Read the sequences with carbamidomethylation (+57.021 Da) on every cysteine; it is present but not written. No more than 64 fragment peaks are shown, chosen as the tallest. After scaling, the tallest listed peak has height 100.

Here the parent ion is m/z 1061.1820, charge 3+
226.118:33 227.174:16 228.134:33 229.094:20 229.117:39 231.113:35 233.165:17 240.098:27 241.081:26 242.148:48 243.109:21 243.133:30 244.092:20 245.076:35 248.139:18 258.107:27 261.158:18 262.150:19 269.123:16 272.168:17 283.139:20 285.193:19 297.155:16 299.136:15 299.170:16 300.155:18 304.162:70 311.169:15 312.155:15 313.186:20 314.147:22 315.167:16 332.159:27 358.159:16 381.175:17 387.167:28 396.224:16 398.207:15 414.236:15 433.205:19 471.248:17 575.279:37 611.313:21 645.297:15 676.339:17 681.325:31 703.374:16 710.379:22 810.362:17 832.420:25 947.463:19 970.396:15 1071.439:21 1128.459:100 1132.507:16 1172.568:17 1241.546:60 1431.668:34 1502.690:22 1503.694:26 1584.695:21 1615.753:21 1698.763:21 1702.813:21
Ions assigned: {"242.148": "b_3", "285.193": "a_4", "304.162": "y_2", "313.186": "b_4", "315.167": "int. AAAT", "332.159": "y_5-H2O^2+", "358.159": "int. IDE", "396.224": "b_5-H2O", "414.236": "b_5", "433.205": "y_3", "471.248": "b_6", "611.313": "b_8-H2O", "681.325": "y_5", "710.379": "b_9-H2O", "810.362": "y_6", "970.396": "y_7", "1071.439": "y_8", "1128.459": "y_9", "1241.546": "y_10", "1584.695": "y_13"}
Interpretation: VAAATGGTVQTSVNNIIDEVLGTCETFEER
Reliability: highly likely
Formula: C133H217N37O51S
Calculated monoisotopic mass: 3180.5245 Da
Precursor mass error: -0.1 ppm
Share of listed intensity explained: 38%
Bond coverage: 13 of 29
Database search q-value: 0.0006
Observed mass: 3180.524 Da

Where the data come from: The proteins were cleaved with trypsin. Note that fragmentation was by HCD.